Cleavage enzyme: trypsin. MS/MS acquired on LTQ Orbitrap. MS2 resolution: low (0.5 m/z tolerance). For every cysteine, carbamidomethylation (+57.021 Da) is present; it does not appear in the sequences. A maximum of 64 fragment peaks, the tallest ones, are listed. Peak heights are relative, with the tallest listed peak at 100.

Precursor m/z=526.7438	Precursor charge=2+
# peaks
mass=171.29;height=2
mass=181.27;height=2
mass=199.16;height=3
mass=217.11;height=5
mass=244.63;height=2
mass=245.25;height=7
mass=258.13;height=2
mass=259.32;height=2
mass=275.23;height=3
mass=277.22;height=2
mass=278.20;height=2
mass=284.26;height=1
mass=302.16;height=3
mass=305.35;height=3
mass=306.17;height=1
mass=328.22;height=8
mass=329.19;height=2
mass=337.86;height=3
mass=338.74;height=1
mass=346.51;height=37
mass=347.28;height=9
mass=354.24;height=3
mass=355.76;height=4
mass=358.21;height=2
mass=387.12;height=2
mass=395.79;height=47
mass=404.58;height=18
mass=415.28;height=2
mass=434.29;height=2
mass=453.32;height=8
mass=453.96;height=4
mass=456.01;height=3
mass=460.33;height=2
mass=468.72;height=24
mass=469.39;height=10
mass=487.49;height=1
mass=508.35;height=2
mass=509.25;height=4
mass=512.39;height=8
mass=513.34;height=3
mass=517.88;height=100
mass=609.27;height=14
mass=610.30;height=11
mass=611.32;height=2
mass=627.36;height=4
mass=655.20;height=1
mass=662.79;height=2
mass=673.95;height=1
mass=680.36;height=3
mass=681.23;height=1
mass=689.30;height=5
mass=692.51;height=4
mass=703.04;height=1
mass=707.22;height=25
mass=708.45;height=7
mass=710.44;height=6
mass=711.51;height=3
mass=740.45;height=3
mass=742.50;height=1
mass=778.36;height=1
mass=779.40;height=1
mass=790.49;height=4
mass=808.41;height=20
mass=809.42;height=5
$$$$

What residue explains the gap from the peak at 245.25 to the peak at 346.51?
Gap: 101.26 | Match: threonine (T) | Residue mass: 101.05

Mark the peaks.
517.88 → prec-H2O++
395.79 → y7-H2O++
346.51 → b3+
707.22 → y6+
808.41 → y7+ or b8-H3PO4+
404.58 → y7++ or y8-H3PO4++
609.27 → y6-H3PO4+
328.22 → b3-H2O+
453.32 → y8++
512.39 → y5-H3PO4+
245.25 → b2+
710.44 → y7-H3PO4+
217.11 → a2+
689.30 → y6-H2O+
355.76 → y7-H3PO4++
790.49 → y7-H2O+
711.51 → y7-H3PO4+ 13C
680.36 → b7-H3PO4+
275.23 → y2+
354.24 → y6++
415.28 → y4-H3PO4+
358.21 → y3-H3PO4+
681.23 → b7-H3PO4+ 13C

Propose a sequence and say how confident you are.
FPTPPGT(+79.97)QK
Confidence: 99%

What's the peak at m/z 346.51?
The ion b3+ gives the peak at m/z 346.51; it corresponds to the first 3 residues (FPT), charge 1+.